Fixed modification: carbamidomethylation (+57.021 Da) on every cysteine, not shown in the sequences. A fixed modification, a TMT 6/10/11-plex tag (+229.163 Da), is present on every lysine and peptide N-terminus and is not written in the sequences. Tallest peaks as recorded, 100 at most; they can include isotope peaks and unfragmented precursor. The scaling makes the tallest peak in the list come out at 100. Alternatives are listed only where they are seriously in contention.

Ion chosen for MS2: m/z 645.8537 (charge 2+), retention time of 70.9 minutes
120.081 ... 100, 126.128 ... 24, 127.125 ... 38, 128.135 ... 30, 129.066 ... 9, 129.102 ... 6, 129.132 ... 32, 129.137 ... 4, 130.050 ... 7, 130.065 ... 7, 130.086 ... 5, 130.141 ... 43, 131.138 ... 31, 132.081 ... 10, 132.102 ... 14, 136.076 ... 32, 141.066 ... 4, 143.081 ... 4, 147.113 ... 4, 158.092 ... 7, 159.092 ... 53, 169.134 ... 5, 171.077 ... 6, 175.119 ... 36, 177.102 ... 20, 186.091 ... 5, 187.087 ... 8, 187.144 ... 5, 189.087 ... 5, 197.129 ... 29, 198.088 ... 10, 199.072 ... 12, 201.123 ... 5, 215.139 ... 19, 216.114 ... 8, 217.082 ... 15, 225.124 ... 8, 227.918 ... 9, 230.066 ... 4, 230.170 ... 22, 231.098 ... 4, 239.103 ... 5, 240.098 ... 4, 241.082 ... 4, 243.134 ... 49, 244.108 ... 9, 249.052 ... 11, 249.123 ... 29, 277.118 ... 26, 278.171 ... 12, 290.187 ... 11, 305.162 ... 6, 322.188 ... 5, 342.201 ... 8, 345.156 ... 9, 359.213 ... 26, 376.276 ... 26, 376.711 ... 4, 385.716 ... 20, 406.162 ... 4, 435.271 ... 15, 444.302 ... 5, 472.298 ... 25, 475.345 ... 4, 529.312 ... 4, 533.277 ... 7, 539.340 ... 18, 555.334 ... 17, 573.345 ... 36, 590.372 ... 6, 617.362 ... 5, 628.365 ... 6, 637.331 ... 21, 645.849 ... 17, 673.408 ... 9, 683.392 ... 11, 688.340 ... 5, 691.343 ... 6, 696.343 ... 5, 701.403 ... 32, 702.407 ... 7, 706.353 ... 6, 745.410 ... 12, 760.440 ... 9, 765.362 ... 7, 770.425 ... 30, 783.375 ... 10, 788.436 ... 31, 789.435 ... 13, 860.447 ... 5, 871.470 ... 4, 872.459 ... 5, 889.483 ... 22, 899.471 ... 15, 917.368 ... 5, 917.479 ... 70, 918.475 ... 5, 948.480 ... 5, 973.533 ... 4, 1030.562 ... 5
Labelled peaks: 132.10 [y1], 359.21 [b1], 472.30 [b2], 573.35 [b3], 701.40 [b4], 788.44 [b5], 917.48 [b6], 1030.56 [b7], 243.13 [y2-H2O], 555.33 [b3-H2O], 683.39 [b4-H2O], 770.43 [b5-H2O], 899.47 [b6-H2O], 444.30 [a2], 673.41 [a4], 760.44 [a5], 889.48 [a6], 645.85 [p^2], 230.17 [intact tag], 126.13 [reporter ion], 127.13 [reporter ion], 128.14 [reporter ion], 129.13 [reporter ion], 129.14 [reporter ion], 130.14 [reporter ion], 131.14 [reporter ion], 702.41 [b4 isotope], 789.44 [b5 isotope], 918.48 [b6 isotope]
ID: ELTQSELEL (confident, 99%)
PTMs: only the fixed ones
Elemental formula: C53[13C]4H96N11[15N]O21
Monoisotopic mass: 1289.6918 Da
Bonds covered: 8 of 8
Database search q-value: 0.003
Protein: Cyclin-D1-binding protein 1 (CCNDBP1, O95273)
Organism: Homo sapiens
Residues whose order the peaks leave open: none

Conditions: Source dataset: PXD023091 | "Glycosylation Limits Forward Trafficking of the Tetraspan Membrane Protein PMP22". Organism(s): Homo sapiens. Conditions of this sample: strain: HEK293; material: cell lysate; treatment: anti-myc co-immunoprecipitation (PMP22 bait); extract: anti-myc immunoprecipitate; method: TMT 6-plex, MudPIT LC-MS/MS. Enzymatic digestion was performed using trypsin. The peptide ions were fragmented by HCD.